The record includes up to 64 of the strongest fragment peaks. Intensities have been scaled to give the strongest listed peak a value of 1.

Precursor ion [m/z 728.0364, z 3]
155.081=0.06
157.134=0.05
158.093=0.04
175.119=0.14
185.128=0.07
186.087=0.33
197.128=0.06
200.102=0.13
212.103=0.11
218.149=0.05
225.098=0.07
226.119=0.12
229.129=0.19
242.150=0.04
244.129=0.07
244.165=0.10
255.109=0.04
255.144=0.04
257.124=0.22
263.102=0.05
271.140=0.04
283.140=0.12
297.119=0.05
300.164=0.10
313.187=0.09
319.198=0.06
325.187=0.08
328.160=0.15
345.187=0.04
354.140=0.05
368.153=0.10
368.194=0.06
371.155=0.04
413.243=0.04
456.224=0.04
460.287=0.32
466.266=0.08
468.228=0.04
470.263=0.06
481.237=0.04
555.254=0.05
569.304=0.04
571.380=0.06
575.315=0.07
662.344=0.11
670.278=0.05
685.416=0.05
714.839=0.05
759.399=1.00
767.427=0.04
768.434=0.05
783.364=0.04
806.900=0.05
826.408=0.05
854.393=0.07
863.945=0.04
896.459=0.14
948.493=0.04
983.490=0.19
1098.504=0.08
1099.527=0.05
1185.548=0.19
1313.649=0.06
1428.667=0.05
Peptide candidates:
* AGGAAQLALDKSDSHPSDALTR at M+1 (probable)
PTMs: none | Chemical formula: C90H149N29O34 | Cleavages seen: 15 of 21 | Source protein: Very long-chain specific acyl-CoA dehydrogenase, mitochondrial (ACADVL, P49748) | Position in protein: 41-62 | Measured neutral mass: 2181.087 Da (M+1 peak) | Residues the ladder does not order: A1-G3, A8-L9, S12-D13, A19-T21
Explained peaks:
175.119 → y1 +R
460.287 → y4 +ALT
575.315 → y5 +D
662.344 → y6 +S
759.399 → y7 +P
896.459 → y8 +H
983.490 → y9 +S
1185.548 → y11 +SD
1313.649 → y12 +K
1428.667 → y13 +D
714.839 → y13++
806.900 → y15++ +AL
186.087 → b3 +AGG
257.124 → b4 +A
328.160 → b5 +A
456.224 → b6 +Q
569.304 → b7 +L
158.093 → a3
229.129 → a4
300.164 → a5
157.134 → int. LA-CO
185.128 → int. LA
200.102 → int. AQ
225.098 → int. SH
242.150 → int. QL
244.129 → int. DK
271.140 → int. AAQ
313.187 → int. AQL
371.155 → int. PSDA

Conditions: This sample is of Homo sapiens origin. Conditions of this sample: material: colon mucosa biopsy; clinical group: rheumatoid arthritis, gastrointestinal healthy; method: label-free LC-MS/MS, Q Exactive Plus, positive DDA. Note that fragmentation was by HCD.